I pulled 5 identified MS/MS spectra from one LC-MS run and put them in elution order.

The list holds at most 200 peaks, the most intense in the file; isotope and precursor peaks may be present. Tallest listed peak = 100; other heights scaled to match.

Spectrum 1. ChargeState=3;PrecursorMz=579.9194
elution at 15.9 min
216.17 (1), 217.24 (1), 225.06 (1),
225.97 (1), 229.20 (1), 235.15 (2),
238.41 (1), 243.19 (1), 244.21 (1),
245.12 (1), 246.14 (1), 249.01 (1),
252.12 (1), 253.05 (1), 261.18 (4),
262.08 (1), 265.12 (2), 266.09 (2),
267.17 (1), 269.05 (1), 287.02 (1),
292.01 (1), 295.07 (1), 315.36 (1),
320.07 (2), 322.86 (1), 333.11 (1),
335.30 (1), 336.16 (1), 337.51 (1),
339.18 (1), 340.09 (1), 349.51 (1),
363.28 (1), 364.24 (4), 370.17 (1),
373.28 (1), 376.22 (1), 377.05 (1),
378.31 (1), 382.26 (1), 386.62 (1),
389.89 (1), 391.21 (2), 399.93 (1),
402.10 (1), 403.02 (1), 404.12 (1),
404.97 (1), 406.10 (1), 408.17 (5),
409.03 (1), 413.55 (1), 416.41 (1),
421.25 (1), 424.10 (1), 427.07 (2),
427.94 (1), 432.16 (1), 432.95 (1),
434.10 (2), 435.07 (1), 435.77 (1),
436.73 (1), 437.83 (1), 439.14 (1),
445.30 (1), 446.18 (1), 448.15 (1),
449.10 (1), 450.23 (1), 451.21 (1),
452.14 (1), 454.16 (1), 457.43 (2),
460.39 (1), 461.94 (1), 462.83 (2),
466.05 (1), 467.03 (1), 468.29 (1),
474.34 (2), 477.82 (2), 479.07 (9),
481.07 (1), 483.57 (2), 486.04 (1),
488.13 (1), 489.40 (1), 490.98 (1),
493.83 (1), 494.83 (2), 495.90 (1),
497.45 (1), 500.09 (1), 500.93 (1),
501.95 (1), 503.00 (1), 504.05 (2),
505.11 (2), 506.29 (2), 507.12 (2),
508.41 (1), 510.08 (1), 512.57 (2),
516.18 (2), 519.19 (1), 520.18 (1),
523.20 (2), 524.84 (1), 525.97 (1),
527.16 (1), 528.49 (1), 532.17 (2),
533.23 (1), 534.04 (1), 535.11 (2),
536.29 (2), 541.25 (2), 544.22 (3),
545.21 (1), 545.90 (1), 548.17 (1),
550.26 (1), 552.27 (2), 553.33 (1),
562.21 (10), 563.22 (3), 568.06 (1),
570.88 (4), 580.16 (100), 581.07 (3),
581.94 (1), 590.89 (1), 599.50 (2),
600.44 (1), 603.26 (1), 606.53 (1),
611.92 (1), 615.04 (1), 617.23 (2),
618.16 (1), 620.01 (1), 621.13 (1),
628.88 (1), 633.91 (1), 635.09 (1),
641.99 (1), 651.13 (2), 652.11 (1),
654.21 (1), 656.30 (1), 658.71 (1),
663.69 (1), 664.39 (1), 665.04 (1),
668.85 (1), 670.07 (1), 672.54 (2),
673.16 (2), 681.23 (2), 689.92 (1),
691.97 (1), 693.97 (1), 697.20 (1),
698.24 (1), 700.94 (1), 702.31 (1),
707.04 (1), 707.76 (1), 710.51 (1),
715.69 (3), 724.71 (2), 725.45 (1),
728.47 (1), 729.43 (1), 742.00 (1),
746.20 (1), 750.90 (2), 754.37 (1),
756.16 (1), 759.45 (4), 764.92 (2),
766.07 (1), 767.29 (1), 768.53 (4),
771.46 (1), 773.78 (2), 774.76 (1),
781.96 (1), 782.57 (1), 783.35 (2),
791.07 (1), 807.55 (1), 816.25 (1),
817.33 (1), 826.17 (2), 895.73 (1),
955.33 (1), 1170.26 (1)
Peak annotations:
541.25 → y5
783.35 → y7
782.57 → y13(2+)
697.20 → b6
955.33 → b8
599.50 → b10(2+)
656.30 → b11(2+)
768.53 → b13(2+)
715.69 → b12-H2O(2+)
759.45 → b13-H2O(2+)
Call: SSQQHEEENQNHSIA
ID confidence: almost certain, 99%

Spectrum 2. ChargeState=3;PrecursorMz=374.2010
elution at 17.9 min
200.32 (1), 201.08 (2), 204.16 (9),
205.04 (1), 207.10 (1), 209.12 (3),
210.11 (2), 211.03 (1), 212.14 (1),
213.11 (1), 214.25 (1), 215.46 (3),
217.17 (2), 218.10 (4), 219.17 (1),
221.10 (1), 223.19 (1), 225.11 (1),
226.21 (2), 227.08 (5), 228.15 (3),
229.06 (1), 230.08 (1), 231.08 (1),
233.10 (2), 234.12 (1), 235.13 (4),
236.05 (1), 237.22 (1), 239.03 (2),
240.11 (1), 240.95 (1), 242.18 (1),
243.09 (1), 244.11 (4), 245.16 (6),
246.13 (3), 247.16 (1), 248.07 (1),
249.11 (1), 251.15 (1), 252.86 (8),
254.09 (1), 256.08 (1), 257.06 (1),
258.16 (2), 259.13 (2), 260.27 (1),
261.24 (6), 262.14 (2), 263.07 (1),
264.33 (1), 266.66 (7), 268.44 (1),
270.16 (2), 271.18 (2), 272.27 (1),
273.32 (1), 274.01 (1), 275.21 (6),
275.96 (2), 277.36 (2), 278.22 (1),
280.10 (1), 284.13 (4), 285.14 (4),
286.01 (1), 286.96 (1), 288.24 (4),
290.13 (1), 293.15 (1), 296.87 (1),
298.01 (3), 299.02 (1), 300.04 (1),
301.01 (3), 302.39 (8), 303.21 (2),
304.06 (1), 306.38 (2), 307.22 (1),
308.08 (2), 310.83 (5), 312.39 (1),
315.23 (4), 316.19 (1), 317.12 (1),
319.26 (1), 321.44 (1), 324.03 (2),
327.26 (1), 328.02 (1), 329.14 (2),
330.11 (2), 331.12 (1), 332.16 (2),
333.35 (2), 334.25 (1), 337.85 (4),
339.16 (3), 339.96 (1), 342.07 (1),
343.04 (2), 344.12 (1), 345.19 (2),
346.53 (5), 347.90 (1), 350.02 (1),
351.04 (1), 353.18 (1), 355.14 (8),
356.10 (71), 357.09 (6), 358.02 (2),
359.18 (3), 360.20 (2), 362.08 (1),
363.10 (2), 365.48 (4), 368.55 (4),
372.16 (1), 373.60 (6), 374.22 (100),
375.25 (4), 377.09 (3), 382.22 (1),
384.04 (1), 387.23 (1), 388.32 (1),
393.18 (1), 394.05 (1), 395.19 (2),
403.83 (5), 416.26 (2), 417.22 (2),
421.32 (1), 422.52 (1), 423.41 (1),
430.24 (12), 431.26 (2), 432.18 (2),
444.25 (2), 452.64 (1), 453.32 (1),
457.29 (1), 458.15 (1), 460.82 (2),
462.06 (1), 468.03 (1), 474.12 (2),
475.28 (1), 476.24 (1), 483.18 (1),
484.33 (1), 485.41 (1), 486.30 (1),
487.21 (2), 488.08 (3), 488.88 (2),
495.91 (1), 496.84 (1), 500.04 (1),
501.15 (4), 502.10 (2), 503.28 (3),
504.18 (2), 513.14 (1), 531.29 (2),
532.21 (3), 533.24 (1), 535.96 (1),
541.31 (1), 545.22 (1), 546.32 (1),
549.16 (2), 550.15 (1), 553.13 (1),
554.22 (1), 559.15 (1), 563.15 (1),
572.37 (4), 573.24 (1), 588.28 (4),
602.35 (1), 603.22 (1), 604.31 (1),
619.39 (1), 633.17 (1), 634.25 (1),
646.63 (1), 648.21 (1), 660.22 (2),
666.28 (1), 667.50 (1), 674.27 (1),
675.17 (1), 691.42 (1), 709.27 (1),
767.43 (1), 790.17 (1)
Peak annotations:
204.16 → y2
430.24 → y4
572.37 → y6
355.14 → y7(2+)
275.21 → b4(2+)
431.26 → y4 isotope
573.24 → y6 isotope
Call: KWPHAAPEGK
ID confidence: almost certain, 99%

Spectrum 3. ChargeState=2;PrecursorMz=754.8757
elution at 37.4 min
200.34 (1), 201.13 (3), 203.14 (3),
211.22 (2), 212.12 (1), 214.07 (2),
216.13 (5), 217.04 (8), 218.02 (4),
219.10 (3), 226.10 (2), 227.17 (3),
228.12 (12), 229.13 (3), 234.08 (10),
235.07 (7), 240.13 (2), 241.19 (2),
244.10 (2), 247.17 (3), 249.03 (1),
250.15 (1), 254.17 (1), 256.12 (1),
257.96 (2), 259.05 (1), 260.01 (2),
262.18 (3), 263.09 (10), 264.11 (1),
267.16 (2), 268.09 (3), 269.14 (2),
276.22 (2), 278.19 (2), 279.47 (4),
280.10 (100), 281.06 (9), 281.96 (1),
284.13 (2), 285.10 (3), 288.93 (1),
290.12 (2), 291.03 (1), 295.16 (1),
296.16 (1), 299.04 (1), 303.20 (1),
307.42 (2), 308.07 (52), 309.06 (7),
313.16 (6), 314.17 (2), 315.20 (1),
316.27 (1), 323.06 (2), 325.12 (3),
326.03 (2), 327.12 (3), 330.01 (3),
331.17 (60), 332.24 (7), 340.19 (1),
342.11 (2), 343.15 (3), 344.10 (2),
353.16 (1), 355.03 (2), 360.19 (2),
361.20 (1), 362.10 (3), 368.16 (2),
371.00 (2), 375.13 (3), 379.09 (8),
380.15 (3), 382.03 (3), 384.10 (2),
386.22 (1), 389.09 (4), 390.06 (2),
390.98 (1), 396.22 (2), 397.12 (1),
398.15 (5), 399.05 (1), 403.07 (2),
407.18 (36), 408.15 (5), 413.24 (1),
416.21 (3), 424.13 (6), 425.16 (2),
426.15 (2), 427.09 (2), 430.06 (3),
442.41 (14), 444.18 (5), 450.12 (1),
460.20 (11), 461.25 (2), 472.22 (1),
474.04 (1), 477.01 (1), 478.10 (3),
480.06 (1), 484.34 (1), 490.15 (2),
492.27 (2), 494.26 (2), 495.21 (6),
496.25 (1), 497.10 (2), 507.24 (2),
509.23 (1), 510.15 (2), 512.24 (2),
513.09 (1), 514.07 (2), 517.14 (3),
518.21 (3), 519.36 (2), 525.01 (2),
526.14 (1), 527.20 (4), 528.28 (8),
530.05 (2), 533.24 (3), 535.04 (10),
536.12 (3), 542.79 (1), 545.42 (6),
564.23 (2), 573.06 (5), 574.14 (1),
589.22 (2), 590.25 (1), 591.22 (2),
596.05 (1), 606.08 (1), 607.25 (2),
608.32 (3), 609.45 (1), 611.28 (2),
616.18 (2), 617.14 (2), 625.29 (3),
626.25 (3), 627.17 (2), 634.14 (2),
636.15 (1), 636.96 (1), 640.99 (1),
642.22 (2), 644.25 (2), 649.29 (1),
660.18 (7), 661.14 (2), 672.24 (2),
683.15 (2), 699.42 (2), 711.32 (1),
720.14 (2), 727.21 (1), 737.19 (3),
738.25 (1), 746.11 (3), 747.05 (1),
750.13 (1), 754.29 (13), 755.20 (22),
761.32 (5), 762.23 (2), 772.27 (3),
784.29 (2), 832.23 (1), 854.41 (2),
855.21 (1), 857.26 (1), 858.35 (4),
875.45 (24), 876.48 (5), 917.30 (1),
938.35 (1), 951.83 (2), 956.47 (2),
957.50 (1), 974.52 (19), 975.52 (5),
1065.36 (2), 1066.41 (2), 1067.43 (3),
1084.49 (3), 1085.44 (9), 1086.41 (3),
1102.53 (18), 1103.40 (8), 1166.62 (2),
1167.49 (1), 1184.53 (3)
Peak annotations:
234.08 → y2
331.17 → y3
460.20 → y4
761.32 → y7
875.45 → y8
974.52 → y9
1102.53 → y10
308.07 → b2
407.18 → b3
535.04 → b4
216.13 → y2-H2O
217.04 → y2-NH3
313.16 → y3-H2O
858.35 → y8-NH3
1084.49 → y10-H2O
1085.44 → y10-NH3
290.12 → b2-H2O
389.09 → b3-H2O
517.14 → b4-H2O
518.21 → b4-NH3
616.18 → b5-H2O
617.14 → b5-NH3
280.10 → a2
379.09 → a3
408.15 → b3 isotope
461.25 → y4 isotope
536.12 → b4 isotope
762.23 → y7 isotope
876.48 → y8 isotope
975.52 → y9 isotope
1086.41 → y10-NH3 isotope
1103.40 → y10 isotope
Call: C(+57.02)FVQVNTSLEPSK
ID confidence: almost certain, 99%

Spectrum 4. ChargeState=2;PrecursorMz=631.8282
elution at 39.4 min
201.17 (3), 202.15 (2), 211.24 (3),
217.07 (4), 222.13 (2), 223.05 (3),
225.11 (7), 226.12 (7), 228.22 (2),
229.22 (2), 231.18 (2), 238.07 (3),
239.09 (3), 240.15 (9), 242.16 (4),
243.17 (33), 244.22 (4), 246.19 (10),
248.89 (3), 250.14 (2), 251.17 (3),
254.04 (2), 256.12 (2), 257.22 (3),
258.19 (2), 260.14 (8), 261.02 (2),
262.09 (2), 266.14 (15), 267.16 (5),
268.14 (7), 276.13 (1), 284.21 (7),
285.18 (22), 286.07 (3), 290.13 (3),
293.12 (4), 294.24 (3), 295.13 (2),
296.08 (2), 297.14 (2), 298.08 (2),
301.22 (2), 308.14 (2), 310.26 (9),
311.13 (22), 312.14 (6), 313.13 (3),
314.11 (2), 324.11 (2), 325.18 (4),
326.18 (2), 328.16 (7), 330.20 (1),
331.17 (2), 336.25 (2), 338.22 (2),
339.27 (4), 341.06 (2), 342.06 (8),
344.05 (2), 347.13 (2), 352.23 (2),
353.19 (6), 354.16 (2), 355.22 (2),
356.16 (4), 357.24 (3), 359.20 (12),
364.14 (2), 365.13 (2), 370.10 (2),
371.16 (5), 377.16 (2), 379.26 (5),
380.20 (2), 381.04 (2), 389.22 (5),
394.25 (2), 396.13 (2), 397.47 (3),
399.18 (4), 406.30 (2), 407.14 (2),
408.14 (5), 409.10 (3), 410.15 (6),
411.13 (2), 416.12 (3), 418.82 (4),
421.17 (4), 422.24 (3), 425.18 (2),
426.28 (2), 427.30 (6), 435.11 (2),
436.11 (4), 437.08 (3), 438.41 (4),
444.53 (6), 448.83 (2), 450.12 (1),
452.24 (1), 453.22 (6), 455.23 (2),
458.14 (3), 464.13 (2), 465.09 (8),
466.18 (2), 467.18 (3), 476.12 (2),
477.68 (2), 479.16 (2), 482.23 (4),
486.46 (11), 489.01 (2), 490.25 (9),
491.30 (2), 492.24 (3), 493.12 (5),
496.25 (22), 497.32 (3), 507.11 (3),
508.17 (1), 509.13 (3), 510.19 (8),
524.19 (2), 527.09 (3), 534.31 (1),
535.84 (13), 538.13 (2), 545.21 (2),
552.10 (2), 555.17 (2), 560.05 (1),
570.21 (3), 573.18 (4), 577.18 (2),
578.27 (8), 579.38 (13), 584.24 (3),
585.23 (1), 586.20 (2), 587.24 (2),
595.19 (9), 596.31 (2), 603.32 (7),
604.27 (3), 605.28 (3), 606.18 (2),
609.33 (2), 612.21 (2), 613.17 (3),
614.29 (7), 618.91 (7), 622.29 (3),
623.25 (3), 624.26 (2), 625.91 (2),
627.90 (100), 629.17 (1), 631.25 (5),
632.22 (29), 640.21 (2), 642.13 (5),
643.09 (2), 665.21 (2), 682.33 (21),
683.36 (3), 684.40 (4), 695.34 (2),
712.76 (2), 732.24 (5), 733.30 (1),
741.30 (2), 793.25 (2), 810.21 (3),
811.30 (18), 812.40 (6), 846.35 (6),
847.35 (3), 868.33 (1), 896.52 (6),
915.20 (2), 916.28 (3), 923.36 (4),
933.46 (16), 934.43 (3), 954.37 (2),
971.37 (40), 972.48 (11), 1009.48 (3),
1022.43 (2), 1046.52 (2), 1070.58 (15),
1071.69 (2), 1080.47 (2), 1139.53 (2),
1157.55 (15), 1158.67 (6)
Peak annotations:
260.14 → y2
490.25 → y4
603.32 → y5
933.46 → y8
1046.52 → y9
217.07 → b2
243.17 → y2-NH3
399.18 → b4-H2O
491.30 → y4 isotope
604.27 → y5 isotope
934.43 → y8 isotope
Call: ESLSNELTELK
ID confidence: highly likely, 90%

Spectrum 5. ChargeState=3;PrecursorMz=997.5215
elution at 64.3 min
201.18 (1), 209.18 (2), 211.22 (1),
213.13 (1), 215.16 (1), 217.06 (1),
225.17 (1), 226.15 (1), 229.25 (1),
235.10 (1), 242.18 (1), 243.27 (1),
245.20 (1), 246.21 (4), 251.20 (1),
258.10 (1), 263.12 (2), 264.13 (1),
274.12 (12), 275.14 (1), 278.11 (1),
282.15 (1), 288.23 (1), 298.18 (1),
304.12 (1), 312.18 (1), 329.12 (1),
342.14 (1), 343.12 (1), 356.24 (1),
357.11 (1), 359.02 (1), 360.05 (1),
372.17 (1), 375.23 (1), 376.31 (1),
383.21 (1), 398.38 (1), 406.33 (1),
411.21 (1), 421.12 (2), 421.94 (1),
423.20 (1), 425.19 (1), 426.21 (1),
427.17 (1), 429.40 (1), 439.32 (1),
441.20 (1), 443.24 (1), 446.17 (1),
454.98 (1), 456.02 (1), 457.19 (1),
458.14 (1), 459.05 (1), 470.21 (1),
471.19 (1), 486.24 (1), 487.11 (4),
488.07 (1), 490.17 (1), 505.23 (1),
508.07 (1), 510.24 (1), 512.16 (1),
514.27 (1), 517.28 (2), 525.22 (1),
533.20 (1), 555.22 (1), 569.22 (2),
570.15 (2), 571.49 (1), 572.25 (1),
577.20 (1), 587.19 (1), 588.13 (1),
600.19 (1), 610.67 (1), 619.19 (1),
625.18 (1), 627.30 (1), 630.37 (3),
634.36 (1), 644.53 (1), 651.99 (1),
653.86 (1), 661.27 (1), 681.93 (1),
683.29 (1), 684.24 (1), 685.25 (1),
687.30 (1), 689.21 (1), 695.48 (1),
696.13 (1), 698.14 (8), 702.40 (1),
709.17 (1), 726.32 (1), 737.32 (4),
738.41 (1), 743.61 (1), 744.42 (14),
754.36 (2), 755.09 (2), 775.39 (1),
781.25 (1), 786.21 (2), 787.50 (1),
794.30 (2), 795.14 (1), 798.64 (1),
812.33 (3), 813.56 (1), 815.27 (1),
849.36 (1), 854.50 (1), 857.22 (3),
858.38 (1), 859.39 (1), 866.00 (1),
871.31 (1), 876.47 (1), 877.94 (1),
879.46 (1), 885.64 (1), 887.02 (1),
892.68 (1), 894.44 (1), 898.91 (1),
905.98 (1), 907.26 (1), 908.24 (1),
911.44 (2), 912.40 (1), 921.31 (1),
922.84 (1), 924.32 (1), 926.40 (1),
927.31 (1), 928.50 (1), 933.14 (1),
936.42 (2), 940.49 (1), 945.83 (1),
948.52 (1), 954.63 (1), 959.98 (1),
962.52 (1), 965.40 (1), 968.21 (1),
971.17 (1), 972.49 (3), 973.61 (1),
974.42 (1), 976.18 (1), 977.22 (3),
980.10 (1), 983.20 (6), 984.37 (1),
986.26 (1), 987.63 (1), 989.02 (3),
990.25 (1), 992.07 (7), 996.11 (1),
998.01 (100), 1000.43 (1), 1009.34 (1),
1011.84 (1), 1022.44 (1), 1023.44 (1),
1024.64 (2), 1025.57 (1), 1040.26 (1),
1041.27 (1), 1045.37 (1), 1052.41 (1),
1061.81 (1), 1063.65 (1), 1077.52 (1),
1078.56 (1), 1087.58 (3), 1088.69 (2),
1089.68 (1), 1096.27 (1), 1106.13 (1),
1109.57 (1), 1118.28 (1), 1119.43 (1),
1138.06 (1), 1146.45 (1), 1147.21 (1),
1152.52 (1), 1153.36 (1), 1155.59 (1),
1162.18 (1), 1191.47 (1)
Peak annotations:
329.12 → y3
457.19 → y4
683.29 → y6
812.33 → y7
911.44 → y8
1024.64 → y9
698.14 → y12(2+)
992.07 → y17(2+)
781.25 → b8
907.26 → b25(3+)
794.30 → y7-H2O
795.14 → y7-H2O isotope
912.40 → y8 isotope
1025.57 → y9 isotope
Call: ATGSHDLVLNEVMLDENKLVELLQGPR
ID confidence: highly likely, 90%

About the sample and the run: Derived from Bacillus subtilis subsp. subtilis NCIB 3610 = ATCC 6051 = DSM 10. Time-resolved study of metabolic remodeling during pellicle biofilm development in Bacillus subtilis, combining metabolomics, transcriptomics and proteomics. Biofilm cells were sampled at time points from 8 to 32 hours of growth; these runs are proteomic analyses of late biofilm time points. Experimental condition: strain: NCIB 3610; material: pellicle biofilm cells; time: 32 h. The digesting enzyme was trypsin. The method of fragmentation was HCD. The fragment scans are low resolution (about ±0.5 m/z).